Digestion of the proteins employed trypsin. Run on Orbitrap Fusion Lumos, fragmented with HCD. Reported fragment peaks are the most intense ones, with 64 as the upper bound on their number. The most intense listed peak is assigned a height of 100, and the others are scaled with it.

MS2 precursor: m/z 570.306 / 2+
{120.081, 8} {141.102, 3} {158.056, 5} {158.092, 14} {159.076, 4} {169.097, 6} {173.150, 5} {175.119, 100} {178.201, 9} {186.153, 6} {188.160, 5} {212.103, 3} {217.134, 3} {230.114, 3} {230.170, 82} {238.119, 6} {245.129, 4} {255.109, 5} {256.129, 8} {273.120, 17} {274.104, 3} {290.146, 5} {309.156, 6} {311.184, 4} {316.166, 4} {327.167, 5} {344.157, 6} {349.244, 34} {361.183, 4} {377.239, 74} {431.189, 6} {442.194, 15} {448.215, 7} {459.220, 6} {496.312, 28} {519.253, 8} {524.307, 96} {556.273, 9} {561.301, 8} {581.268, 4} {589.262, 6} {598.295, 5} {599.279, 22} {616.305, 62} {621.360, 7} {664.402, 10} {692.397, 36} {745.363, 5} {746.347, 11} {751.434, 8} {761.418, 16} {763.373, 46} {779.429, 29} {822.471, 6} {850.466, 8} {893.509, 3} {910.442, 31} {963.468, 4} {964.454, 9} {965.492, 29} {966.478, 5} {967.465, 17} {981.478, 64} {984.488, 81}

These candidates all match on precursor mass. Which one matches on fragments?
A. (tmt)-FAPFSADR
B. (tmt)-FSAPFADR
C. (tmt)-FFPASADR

C, that is, (tmt)-FFPASADR.

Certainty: confident
Peak annotations:
175.12	y1
290.15	y2
361.18	y3
448.22	y4
519.25	y5
616.31	y6
763.37	y7
377.24	b1
524.31	b2
621.36	b3
692.40	b4
779.43	b5
850.47	b6
965.49	b7
158.09	y1-17
273.12	y2-17
344.16	y3-17
431.19	y4-17
598.30	y6-18
599.28	y6-17
745.36	y7-18
746.35	y7-17
761.42	b5-18
349.24	a1
496.31	a2
664.40	a4
751.43	a5
822.47	a6
561.30	p-18^2
141.10	int PA-28
159.08	int AS
169.10	int PA
212.10	int ASA-18
217.13	int FP-28
230.11	int ASA
238.12	int PAS-18
245.13	int FP
256.13	int PAS
274.10	int SAD
316.17	int FPA
327.17	int PASA
442.19	int PASAD
120.08	F immonium
230.17	cleaved tag